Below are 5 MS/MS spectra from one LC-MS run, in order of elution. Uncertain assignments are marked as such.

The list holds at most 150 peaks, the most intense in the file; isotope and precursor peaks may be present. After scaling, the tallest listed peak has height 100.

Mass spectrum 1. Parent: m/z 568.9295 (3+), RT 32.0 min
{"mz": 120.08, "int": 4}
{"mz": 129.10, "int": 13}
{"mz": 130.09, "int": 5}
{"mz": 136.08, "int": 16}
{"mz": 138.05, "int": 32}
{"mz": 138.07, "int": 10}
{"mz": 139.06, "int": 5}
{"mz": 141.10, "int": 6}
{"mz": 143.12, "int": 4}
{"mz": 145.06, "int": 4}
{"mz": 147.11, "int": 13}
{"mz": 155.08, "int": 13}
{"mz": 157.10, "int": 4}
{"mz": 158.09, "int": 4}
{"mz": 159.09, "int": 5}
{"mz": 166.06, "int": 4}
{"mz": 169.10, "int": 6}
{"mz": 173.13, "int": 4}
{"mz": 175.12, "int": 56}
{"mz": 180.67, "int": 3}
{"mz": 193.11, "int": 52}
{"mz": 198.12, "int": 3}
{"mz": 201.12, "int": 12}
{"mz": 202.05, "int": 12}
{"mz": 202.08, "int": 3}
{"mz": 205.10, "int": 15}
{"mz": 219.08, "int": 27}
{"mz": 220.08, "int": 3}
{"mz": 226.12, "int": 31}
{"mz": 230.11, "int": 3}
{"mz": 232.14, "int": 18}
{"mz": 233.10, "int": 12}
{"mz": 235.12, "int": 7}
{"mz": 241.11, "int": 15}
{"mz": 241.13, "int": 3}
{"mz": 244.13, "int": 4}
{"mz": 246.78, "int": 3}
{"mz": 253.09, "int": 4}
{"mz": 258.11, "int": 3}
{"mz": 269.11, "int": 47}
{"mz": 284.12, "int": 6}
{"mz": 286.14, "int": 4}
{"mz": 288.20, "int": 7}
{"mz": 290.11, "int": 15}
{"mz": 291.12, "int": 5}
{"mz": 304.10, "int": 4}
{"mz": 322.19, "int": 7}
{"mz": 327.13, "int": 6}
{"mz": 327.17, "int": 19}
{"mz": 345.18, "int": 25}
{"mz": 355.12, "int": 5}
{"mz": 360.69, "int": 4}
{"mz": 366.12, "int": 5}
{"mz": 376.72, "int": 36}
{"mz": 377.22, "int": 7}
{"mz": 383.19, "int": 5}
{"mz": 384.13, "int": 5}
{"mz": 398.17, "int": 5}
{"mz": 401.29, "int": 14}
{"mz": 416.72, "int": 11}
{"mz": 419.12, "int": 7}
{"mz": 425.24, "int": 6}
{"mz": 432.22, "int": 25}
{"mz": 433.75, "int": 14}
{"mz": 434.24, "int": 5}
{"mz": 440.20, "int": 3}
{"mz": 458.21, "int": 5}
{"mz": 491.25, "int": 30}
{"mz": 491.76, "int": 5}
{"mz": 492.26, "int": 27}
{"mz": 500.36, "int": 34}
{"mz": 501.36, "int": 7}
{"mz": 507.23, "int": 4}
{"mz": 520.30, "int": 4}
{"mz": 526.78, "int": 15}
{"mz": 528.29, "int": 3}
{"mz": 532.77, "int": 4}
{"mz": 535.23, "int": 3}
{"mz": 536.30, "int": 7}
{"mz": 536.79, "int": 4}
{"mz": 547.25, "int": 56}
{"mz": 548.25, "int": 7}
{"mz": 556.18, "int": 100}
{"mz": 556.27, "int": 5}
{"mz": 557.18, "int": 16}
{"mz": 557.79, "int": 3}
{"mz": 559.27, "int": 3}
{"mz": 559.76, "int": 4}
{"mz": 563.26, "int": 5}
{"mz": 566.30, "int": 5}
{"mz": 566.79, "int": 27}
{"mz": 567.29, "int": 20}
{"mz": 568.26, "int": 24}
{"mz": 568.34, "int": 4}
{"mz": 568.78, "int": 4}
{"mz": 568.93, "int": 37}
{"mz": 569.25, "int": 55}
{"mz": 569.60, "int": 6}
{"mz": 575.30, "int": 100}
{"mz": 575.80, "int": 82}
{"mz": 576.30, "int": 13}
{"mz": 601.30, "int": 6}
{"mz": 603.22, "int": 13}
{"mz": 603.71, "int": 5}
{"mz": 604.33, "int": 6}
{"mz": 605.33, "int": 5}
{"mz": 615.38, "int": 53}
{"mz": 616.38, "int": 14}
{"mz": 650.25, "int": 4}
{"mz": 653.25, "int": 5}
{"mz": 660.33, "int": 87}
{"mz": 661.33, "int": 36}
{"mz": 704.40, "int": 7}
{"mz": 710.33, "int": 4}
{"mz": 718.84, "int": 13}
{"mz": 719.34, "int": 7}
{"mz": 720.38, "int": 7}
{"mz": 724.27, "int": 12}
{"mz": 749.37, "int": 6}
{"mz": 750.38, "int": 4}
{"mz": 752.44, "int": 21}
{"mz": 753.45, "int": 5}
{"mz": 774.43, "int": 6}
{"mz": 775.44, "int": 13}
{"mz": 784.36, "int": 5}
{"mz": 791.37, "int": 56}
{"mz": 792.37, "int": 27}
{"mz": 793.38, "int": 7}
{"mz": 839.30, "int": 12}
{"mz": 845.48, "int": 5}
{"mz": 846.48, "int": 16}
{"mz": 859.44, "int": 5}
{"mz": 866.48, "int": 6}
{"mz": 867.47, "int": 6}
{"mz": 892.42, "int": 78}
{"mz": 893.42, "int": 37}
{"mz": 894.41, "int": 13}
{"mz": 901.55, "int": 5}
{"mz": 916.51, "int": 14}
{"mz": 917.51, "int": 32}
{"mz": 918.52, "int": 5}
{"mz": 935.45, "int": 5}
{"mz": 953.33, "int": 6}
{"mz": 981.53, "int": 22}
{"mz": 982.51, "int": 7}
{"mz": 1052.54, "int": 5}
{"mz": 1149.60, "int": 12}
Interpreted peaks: none
Proposed sequence: no peptide assigned
Part of the spectrum fits: GSVTMLDAEGR, 2+, precursor 568.27. Ions: 145.06 b(2); 175.12 y(1); 232.14 y(2); 244.13 b(3); 345.18 b(4); 432.22 y(4); 547.25 y(5); 660.33 y(6); 791.37 y(7); 892.42 y(8)

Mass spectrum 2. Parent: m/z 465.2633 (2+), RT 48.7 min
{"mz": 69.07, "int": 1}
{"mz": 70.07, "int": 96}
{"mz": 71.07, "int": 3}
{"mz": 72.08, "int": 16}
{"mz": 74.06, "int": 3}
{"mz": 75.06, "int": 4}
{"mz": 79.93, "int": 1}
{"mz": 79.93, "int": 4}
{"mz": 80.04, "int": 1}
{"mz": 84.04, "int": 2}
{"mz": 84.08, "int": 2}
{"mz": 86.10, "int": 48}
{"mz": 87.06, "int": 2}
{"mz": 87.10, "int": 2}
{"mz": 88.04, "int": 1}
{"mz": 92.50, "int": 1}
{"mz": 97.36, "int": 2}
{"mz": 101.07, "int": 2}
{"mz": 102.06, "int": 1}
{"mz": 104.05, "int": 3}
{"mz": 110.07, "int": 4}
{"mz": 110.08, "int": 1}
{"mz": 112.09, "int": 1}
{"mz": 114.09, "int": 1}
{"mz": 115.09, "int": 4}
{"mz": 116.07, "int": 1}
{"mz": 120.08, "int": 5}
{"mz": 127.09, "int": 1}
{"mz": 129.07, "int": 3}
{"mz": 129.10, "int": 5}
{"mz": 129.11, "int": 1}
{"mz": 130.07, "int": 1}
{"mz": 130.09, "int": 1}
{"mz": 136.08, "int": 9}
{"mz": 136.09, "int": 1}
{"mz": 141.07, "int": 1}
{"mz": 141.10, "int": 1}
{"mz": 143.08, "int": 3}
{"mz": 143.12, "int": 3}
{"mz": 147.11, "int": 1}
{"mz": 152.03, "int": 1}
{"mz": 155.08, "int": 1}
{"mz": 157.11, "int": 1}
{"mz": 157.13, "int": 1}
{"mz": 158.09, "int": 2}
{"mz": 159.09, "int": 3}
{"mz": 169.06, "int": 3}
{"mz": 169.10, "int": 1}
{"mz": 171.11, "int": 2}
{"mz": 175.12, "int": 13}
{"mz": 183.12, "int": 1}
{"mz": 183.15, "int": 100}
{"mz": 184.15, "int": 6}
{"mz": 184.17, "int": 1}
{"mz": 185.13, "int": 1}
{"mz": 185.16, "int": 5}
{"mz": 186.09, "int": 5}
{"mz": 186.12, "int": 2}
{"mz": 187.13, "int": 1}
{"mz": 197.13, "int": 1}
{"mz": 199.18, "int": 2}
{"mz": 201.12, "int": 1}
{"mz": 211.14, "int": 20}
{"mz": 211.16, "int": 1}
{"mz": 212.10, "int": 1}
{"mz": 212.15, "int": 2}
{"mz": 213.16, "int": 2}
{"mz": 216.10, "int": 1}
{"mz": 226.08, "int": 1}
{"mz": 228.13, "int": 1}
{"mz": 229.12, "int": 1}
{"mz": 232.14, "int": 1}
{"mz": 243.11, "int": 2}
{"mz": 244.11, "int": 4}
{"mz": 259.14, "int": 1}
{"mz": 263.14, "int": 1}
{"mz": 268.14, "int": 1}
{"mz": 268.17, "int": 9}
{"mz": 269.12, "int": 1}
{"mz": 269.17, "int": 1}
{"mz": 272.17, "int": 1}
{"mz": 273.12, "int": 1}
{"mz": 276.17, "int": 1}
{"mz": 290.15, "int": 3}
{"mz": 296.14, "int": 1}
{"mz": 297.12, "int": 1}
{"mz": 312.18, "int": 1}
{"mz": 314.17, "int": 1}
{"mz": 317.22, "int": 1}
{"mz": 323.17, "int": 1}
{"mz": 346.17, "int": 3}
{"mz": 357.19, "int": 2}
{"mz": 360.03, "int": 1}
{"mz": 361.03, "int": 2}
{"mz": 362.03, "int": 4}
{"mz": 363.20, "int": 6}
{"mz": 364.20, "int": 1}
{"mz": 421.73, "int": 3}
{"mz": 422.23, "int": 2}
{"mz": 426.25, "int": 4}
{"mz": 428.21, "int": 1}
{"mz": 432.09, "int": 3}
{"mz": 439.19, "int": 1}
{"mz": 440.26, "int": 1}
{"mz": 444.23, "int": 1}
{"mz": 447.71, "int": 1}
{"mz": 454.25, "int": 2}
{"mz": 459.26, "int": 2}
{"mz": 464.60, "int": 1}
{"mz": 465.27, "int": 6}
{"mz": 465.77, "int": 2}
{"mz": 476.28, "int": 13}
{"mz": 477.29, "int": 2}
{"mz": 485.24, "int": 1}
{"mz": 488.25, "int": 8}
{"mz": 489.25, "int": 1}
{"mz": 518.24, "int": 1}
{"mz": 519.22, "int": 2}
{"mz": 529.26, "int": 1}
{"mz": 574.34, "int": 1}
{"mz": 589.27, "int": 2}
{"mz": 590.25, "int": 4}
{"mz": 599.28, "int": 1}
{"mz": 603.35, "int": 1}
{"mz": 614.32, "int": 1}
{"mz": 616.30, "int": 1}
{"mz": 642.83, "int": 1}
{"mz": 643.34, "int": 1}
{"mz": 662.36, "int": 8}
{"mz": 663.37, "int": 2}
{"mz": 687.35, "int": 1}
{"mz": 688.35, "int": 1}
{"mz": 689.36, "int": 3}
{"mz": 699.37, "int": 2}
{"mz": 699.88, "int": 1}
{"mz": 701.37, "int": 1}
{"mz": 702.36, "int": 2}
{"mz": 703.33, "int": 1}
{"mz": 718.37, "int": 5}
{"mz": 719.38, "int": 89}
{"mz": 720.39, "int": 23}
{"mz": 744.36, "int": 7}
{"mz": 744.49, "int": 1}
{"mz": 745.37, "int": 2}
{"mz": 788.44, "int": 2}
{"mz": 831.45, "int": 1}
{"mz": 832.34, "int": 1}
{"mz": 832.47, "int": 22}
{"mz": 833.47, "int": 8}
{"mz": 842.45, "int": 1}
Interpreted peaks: 175.12 y(1) +R; 276.17 y(2) +T; 363.20 y(3) +S; 476.28 y(4) +I; 662.36 y(5) +W; 719.38 y(6) +G; 832.47 y(7) +I; 211.14 b(2) +PI; 268.17 b(3) +G; 454.25 b(4) +W; 157.11 y(1)-H2O; 158.09 y(1)-NH3; 259.14 y(2)-NH3; 346.17 y(3)-NH3; 459.26 y(4)-NH3; 323.17 y(5)-NH3^2; 701.37 y(6)-H2O; 702.36 y(6)-NH3; 183.15 a(2); 426.25 a(4); 465.27 precursor^2; 143.12 internal IG-CO; 171.11 internal IG; 201.12 internal IS; 244.11 internal GW; 357.19 internal IGW; 444.23 internal GWIS; 70.07 imm P; 74.06 imm T; 86.10 imm L/I; 112.09 imm R-NH3; 129.11 imm R; 159.09 imm W; 71.07 imm P+i; 87.10 imm L/I+i; 184.15 a(2)+i; 212.15 b(2)+i; 269.17 b(3)+i; 364.20 y(3)+i; 465.77 precursor^2+i; 477.29 y(4)+i; 663.37 y(5)+i; 720.39 y(6)+i; 833.47 y(7)+i
Proposed sequence: PIGWISTR, 0.90
Chemical formula: C43H68N12O11; Theoretical neutral mass: 928.5131 Da

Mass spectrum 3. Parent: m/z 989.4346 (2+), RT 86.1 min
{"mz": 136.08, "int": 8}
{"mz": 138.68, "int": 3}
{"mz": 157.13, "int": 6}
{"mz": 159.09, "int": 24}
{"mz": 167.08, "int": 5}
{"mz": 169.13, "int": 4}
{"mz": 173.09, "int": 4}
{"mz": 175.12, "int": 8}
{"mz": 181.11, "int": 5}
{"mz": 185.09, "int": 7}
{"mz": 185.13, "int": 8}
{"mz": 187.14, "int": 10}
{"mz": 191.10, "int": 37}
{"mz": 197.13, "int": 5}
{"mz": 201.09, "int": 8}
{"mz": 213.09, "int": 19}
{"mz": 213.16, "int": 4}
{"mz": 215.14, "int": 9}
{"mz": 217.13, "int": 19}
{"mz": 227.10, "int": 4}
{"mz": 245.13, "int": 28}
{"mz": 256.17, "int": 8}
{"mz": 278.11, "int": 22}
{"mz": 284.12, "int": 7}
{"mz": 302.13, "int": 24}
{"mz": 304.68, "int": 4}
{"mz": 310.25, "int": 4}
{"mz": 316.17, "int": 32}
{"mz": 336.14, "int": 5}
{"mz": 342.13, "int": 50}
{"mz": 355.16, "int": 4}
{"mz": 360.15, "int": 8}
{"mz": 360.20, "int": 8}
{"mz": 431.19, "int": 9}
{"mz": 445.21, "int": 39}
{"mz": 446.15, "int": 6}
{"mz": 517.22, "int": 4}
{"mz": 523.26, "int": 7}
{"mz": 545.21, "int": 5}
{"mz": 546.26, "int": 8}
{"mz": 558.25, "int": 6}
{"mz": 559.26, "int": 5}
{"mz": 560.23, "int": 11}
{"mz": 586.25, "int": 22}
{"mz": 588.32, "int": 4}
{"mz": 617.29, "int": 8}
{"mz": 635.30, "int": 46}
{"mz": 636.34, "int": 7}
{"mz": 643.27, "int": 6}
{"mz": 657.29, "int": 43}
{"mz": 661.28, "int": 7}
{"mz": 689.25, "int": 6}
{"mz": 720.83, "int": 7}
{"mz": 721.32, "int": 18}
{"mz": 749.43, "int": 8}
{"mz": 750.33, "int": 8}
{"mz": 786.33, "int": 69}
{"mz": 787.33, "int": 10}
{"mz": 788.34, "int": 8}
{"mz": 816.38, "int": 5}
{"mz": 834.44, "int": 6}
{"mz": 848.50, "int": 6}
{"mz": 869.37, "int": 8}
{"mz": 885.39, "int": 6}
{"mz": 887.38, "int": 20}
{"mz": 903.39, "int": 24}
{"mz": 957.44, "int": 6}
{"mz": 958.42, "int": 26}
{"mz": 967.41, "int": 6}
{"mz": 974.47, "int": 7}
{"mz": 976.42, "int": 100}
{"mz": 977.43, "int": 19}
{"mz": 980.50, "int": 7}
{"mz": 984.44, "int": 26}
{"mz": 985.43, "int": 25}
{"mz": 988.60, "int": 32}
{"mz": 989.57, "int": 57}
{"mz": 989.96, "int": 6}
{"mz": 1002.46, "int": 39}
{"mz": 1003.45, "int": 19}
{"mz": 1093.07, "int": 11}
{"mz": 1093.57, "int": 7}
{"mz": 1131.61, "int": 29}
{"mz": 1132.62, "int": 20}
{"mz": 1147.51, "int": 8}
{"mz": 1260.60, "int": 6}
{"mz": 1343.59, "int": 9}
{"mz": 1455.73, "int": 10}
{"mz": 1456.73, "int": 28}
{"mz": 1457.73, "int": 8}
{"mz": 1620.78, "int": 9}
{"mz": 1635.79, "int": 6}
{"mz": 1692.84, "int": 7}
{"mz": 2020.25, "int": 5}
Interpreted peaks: 191.10 y(2) +TA; 635.30 y(6); 750.33 y(7) +D; 976.42 y(9) +PE; 215.14 b(2) +TL; 903.39 b(8); 1002.46 b(9) +V; 173.09 y(2)-H2O; 302.13 y(3)-H2O; 617.29 y(6)-H2O; 958.42 y(9)-H2O; 197.13 b(2)-H2O; 984.44 b(9)-H2O; 187.14 a(2); 316.17 internal PFA; 342.13 internal PED; 360.15 internal DPF; 431.19 internal DPFA; 445.21 internal PFAE; 446.15 internal SEND; 586.25 internal PEDPF; 657.29 internal PEDPFA; 159.09 imm W; 977.43 y(9)+i
Proposed sequence: TLGWSENDVPEDPFAETA, 0.90
Chemical formula: C87H124N20O33; Theoretical neutral mass: 1976.8640 Da

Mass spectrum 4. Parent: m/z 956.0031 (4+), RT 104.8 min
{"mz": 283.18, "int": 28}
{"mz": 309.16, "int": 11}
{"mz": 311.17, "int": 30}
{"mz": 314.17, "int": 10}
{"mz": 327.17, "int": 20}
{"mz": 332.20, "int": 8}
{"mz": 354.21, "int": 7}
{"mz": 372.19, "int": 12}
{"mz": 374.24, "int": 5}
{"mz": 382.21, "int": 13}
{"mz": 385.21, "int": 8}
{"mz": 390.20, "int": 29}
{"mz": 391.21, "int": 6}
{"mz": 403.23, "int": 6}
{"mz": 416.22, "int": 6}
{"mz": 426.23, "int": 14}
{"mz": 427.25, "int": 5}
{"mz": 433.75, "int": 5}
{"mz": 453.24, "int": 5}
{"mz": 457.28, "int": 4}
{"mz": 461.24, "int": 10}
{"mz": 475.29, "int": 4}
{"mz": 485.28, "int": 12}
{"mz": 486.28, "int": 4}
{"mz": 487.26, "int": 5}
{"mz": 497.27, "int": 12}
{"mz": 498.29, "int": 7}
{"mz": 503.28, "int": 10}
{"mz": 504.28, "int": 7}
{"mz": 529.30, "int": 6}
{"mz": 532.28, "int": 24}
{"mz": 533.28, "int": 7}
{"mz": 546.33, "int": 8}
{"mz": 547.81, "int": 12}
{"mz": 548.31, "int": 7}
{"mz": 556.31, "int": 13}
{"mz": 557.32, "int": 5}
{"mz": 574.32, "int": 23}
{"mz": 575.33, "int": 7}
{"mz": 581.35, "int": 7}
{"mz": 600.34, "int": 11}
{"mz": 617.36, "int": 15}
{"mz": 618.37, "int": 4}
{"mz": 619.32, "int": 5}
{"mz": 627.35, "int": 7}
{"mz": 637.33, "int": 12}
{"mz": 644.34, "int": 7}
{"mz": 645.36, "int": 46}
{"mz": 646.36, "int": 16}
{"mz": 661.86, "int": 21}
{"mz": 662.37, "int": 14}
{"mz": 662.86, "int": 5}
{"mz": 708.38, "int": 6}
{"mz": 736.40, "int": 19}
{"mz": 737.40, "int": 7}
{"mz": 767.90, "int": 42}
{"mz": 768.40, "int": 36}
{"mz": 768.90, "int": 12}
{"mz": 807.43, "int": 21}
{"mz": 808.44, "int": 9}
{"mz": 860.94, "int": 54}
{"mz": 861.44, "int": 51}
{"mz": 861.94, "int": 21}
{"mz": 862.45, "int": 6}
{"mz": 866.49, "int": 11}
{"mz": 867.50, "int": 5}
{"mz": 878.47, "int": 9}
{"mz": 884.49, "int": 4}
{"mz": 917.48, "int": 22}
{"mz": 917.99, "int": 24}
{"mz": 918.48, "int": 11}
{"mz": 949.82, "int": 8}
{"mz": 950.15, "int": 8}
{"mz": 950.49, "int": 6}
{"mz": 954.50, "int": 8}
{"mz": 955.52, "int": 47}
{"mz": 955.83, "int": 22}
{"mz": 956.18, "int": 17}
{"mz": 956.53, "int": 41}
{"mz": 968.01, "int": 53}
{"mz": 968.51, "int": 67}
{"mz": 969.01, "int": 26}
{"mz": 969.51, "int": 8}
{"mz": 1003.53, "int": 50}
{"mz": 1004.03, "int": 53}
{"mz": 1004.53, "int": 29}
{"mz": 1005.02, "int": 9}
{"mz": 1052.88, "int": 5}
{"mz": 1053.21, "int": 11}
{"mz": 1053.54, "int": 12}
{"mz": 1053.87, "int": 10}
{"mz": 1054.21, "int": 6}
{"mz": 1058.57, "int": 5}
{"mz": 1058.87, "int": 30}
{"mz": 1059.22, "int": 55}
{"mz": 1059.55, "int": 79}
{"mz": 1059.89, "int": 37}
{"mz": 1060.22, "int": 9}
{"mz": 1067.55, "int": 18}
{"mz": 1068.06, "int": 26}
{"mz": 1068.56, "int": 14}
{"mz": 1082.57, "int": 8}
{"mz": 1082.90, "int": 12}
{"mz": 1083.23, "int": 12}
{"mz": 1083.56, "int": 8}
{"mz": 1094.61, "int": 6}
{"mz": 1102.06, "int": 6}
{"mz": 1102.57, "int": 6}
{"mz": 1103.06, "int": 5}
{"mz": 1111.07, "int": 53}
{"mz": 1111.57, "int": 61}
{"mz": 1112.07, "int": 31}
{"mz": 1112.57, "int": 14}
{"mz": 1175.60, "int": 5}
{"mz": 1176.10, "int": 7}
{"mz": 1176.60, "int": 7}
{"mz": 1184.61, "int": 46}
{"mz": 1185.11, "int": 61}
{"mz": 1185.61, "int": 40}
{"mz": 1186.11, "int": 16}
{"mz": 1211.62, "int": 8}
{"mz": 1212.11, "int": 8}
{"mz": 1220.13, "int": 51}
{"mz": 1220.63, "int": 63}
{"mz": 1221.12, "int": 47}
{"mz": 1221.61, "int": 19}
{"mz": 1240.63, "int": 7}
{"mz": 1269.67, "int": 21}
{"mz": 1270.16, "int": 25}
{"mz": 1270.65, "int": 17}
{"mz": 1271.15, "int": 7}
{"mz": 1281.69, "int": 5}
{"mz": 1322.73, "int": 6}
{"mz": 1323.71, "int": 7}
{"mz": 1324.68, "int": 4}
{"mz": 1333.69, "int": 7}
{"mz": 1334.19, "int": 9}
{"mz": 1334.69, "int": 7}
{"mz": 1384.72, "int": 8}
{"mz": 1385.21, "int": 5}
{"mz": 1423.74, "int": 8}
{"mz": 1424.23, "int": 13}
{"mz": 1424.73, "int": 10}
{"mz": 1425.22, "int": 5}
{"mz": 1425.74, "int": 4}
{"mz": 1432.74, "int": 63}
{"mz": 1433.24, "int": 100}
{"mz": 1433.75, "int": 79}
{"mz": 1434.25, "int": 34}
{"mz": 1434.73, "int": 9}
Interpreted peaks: none
Proposed sequence: unidentified
Part of the spectrum fits: ELFLAAPGGVPTQVAFSQATLWPDLDLDREHGVIR, 4+, precursor 955.50. Ions: 390.20 b(3); 503.28 b(4); 574.32 b(5); 581.35 y(5); 645.36 b(6); 866.49 y(7); 1094.61 y(9); 1281.69 b(13)

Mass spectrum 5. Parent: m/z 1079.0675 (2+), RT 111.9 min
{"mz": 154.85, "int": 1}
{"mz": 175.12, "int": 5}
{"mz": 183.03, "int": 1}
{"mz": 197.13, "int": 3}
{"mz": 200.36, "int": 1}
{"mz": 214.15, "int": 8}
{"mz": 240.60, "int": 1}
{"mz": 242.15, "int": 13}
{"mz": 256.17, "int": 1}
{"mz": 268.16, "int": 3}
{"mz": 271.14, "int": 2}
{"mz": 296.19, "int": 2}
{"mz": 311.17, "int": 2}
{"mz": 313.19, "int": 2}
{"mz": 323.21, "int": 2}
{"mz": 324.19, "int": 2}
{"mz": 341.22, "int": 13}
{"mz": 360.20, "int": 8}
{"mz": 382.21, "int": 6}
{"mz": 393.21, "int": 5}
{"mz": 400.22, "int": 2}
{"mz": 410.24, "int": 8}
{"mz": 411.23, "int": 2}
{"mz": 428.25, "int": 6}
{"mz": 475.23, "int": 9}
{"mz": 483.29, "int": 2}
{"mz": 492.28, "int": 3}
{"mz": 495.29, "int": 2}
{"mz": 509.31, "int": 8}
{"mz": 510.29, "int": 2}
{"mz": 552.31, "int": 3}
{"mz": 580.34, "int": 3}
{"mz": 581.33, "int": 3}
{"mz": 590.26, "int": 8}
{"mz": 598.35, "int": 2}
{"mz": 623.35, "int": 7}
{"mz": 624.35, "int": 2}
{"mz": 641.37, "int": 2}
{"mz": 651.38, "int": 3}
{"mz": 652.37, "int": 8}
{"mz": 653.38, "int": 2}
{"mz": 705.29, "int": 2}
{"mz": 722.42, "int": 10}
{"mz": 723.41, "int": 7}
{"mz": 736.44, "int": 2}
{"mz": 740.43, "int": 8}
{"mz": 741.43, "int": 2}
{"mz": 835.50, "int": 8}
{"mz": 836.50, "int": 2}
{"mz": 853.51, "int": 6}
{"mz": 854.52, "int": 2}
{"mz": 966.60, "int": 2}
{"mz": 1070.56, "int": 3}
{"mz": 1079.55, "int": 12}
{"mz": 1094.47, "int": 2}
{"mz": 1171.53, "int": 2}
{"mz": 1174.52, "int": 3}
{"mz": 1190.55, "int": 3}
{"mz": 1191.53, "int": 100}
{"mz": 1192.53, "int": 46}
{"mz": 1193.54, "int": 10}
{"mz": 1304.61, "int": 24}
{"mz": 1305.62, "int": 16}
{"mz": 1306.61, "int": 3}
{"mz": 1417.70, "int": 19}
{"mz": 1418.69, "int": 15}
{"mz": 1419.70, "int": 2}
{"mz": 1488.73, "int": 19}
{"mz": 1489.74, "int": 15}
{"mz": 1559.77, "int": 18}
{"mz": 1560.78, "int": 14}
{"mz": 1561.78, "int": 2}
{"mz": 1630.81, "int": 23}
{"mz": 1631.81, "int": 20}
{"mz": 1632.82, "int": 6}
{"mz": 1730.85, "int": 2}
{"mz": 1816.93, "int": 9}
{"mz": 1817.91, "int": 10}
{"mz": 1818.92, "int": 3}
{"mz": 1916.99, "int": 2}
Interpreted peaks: none
Proposed sequence: none found

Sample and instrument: The material is from Paracoccus denitrificans SD1. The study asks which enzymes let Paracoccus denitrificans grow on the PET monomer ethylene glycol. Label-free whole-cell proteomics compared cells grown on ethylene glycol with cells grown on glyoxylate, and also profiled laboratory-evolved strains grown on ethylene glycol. The peptides come from proteins digested with trypsin. Run on Orbitrap Exploris 480, fragmented with HCD.